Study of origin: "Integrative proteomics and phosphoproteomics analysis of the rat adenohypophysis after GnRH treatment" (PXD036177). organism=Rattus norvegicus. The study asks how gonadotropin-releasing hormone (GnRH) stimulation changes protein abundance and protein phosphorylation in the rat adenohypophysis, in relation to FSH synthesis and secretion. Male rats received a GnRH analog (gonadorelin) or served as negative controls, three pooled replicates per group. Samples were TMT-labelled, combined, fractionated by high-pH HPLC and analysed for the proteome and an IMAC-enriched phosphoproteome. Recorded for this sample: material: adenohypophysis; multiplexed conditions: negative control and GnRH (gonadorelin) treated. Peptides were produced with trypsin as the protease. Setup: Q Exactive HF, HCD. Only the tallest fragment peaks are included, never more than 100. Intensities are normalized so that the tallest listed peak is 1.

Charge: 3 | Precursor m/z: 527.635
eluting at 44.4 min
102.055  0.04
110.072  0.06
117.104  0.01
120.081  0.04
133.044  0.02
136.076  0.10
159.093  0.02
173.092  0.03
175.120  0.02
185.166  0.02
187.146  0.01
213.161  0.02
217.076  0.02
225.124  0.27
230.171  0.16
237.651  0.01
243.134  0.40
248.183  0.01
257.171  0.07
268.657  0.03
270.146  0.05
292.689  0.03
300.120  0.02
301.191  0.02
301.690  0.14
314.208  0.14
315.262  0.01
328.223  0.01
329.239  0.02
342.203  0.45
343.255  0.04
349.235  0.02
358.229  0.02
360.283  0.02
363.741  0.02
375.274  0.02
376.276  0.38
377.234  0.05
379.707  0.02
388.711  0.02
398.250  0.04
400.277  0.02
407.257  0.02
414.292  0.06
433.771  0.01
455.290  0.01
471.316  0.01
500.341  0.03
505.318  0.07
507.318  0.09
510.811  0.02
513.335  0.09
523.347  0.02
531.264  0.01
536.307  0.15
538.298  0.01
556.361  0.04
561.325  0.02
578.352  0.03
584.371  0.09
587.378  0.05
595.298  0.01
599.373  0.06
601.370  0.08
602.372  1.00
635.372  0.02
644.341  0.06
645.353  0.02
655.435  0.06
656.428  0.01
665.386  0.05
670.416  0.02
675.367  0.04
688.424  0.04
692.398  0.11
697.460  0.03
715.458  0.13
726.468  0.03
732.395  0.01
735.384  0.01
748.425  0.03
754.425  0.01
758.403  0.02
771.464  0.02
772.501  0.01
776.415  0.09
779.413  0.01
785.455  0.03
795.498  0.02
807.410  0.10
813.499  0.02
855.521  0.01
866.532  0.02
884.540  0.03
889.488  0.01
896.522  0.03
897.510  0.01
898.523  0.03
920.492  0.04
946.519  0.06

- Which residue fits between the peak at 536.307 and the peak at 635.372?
  The gap amounts to 99.065; the matching residue is valine (V) at residue mass 99.068.

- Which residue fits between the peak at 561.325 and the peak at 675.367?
  The spacing of 114.042 matches asparagine (N), whose residue mass is 114.043.

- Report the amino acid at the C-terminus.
  Lysine, K.

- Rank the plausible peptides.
  [+229.1629]-LW[+31.9898]NTLGVC[+57.0215]K[+229.1629]
Confidence: high
Runners-up: none

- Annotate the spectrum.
  - y1, 376.276
- y2, 536.307
- y2(2+), 268.657
- y3, 635.372
- y4, 692.398
- b1, 343.255
- b2, 561.325
- b3, 675.367
- b4, 776.415
- b6, 946.519
- b4-H2O, 758.403
- a1, 315.262
- immonium C(cam), 133.044
- immonium W, 159.093
- whole tag, 230.171

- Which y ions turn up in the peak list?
  y1, y2, y3 and y4.

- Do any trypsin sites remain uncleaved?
  Count: 0.

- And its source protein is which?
  Small ribosomal subunit protein RACK1 (Rack1, P63245), residues 131 to 139 (not unique: other genes encoding it, 1).

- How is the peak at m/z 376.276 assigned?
  The peak at m/z 376.276 is the ion y1, which here means the last residue (K), charge 1+.